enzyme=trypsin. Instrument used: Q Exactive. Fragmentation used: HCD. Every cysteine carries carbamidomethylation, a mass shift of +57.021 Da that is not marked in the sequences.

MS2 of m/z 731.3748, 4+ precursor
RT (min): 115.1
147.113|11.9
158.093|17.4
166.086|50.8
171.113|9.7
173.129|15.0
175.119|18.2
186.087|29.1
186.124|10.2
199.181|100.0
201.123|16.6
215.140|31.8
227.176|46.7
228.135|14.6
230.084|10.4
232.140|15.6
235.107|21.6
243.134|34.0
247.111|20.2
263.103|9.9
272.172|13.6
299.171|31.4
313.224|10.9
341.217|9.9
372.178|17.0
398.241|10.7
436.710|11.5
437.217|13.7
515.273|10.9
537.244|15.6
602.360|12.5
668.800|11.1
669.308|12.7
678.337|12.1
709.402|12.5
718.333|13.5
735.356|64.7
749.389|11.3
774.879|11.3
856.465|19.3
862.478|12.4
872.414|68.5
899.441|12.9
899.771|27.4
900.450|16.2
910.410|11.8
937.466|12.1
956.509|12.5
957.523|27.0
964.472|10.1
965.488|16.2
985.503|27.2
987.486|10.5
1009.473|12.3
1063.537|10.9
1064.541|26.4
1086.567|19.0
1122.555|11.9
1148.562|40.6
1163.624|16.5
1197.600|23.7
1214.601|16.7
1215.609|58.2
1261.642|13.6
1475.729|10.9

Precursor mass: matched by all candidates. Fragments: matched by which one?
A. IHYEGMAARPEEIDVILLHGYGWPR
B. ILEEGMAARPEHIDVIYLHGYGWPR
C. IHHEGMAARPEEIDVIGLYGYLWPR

Candidate B.

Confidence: 99%
Fragment ions:
175.119 → y1
272.172 → y2
515.273 → y4
678.337 → y5
735.356 → y6
872.414 → y7
436.710 → y7^2+
985.503 → y8
1148.562 → y9
1261.642 → y10
1475.729 → y12
899.441 → y23^3+
227.176 → b2
1197.600 → b11
158.093 → y1-NH3
718.333 → y6-NH3
199.181 → a2
372.178 → LEE internal
899.771 → y23^3+ isotope